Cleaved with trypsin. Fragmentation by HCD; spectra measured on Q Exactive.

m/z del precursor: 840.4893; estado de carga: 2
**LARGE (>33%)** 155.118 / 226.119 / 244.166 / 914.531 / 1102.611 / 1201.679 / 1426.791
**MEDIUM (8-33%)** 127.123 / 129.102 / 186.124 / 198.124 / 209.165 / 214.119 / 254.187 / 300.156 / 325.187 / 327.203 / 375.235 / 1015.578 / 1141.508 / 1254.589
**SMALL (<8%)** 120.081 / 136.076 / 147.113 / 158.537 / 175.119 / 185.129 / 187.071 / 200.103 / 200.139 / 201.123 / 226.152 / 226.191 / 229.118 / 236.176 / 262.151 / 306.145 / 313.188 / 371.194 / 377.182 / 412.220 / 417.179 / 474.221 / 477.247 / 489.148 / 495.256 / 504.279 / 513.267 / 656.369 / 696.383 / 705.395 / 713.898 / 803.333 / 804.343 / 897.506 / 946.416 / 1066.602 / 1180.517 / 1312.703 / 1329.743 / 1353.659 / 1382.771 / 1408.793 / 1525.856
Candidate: [Delta:H(2)C(2)]-KVPQVSTPTLVEISR
Confidence: 80%
Measured neutral mass: 1678.964 Da
Peaks accounted for:
m/z 155.118: b1
m/z 1426.791: y13
m/z 226.119: int PQ
m/z 1102.611: y10
m/z 914.531: y8
m/z 1201.679: y11
m/z 325.187: int VPQ
m/z 127.123: a1
m/z 254.187: b2
m/z 300.156: int TPT
m/z 1015.578: y9
m/z 198.124: int PQ-CO
m/z 375.235: y3
m/z 226.191: a2
m/z 175.119: y1
m/z 713.898: y13++
m/z 236.176: b2-H2O
m/z 1329.743: y12
m/z 412.220: int PQVS
m/z 1312.703: y12-NH3
m/z 504.279: y4
m/z 1408.793: y13-H2O
m/z 262.151: y2
m/z 1525.856: y14
m/z 201.123: int IS
m/z 513.267: int PQVST
m/z 897.506: y8-NH3
m/z 229.118: int VE
m/z 656.369: y12-H2O++